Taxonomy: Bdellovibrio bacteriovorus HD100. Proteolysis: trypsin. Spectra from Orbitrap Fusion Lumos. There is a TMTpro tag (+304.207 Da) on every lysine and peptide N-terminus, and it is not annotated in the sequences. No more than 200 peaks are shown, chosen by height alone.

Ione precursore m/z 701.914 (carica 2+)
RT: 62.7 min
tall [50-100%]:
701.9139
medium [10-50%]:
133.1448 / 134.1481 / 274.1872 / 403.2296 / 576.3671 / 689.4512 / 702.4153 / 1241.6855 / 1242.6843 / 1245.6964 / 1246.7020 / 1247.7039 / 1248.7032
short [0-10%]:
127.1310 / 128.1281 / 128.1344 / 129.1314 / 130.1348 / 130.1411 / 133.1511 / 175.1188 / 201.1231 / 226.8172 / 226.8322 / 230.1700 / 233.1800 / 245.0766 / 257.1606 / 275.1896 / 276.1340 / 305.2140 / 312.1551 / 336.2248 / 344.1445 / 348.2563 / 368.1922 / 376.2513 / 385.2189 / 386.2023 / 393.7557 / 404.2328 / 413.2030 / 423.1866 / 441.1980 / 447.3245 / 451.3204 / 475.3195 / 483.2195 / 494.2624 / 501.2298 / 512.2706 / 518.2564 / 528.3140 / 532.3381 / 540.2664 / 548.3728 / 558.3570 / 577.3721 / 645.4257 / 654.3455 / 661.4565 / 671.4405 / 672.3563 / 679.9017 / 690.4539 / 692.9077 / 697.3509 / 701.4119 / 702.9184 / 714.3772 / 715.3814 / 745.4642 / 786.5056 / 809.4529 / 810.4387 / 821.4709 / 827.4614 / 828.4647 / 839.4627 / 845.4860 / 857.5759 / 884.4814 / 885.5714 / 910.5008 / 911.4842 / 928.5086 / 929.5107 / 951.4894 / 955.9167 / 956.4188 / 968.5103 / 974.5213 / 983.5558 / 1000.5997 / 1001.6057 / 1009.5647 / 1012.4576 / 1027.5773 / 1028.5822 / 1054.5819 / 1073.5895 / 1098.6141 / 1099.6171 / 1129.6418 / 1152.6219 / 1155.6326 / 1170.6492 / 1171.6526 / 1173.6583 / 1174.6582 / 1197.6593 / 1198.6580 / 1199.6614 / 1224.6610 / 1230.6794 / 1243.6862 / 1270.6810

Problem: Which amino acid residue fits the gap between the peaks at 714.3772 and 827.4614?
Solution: The match is leucine or isoleucine (L/I): gap 113.0842, residue mass 113.0841.

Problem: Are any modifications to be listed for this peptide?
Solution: Modifications to report: none.

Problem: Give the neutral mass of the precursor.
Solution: Evaluating 2 × (m/z − 1.00728) gives 1401.813 Da.

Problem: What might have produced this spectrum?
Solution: {"AVTIPVDEVR": "99%"}

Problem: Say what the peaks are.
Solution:
ion	m/z
reporter ion	127.1310
reporter ion	128.1281
reporter ion	128.1344
reporter ion	129.1314
reporter ion	130.1348
reporter ion	130.1411
reporter ion	133.1448
reporter ion	133.1511
reporter ion	134.1481
y1	175.1188
int VT	201.1231
int DE	245.0766
y2-NH3	257.1606
y2	274.1872
y2+i	275.1896
cleaved tag	305.2140
int PVD	312.1551
int VDE	344.1445
a1	348.2563
b1	376.2513
y3-H2O	385.2189
y3-NH3	386.2023
y3	403.2296
y3+i	404.2328
int PVDE	441.1980
a2	447.3245
b2	475.3195
y4-NH3	501.2298
y4	518.2564
int PVDEV	540.2664
a3	548.3728
b3-H2O	558.3570
b3	576.3671
b3+i	577.3721
a4	661.4565
b4-H2O	671.4405
b4	689.4512
b4+i	690.4539
parent-H2O²⁺	692.9077
y6-NH3	697.3509
parent²⁺	701.9139
parent²⁺+i	702.4153
parent²⁺+2i	702.9184
y6	714.3772
y6+i	715.3814
b5	786.5056
y7-H2O	809.4529
y7-NH3	810.4387
y7	827.4614
y7+i	828.4647
a6	857.5759
b6	885.5714
y8-H2O	910.5008
y8-NH3	911.4842
y8	928.5086
y8+i	929.5107
b7	1000.5997
b7+i	1001.6057
y9-H2O	1009.5647
y9	1027.5773
y9+i	1028.5822
b8	1129.6418

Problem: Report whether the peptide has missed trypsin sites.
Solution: No.